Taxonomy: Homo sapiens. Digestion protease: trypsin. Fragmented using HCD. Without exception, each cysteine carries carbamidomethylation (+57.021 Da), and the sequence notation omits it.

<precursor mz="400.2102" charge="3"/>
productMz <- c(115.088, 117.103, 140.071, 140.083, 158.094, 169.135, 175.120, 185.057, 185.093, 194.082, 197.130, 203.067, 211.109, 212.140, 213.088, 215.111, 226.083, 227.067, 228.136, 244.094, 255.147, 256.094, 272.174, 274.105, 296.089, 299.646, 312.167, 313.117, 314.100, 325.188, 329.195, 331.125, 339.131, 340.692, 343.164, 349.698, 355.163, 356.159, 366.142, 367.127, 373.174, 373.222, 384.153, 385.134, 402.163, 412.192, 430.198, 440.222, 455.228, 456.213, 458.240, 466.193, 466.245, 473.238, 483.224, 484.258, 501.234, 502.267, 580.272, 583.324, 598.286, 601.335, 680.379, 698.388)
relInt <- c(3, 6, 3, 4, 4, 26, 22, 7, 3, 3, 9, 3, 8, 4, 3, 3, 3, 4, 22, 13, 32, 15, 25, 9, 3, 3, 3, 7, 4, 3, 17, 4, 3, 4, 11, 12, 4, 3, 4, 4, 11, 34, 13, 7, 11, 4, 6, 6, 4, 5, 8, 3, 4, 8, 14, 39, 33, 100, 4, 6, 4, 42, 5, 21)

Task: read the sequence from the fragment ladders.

The precursor, m/z 400.2102 with charge state 3+, has neutral mass 1197.609 Da.

y series | from C-terminus | start H2O + H+ (19.018):
y1 175.120: +156.102 = R
y2 272.174: +97.054 = P
y3 373.222: +101.048 = T
y4 502.267: +129.045 = E
y5 601.335: +99.068 = V
y6 698.388: +97.053 = P
Mass difference, last y ion to MH+: 500.23 = residues left unassigned

b series, N-terminal end first, starting from the mass of a proton (1.007):
b2 228.136: +227.129 = perhaps A + R, or L/I + N, or Q + V (order unknown)
b3 343.164: +115.028 = D
b4 430.198: +87.034 = S
b5 501.234: +71.036 = A
b6 598.286: +97.052 = P

Sequence with mass gaps: [227.129 Da]DSAPVETPR.

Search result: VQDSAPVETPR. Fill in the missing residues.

The gap of 227.129 is VQ, calculated 227.127.
Its calculated mass is 1197.599 Da, and the precursor gives 1197.609.

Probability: 0.99
Marked peaks: {"158.094": "y1-NH3", "169.135": "internal PV-CO", "175.120": "y1", "185.057": "internal DS-H2O", "197.130": "internal PV", "203.067": "internal DS", "211.109": "b2-NH3", "228.136": "b2", "244.094": "internal QD", "255.147": "y2-NH3", "256.094": "internal DSA-H2O", "272.174": "y2", "274.105": "internal DSA", "313.117": "internal QDS-H2O", "331.125": "internal QDS", "340.692": "y6-H2O++", "343.164": "b3", "349.698": "y6++", "373.222": "y3", "402.163": "internal QDSA", "430.198": "b4", "473.238": "a5", "483.224": "b5-H2O", "484.258": "y4-H2O", "501.234": "b5", "502.267": "y4", "580.272": "b6-H2O", "583.324": "y5-H2O", "598.286": "b6", "601.335": "y5", "680.379": "y6-H2O", "698.388": "y6"}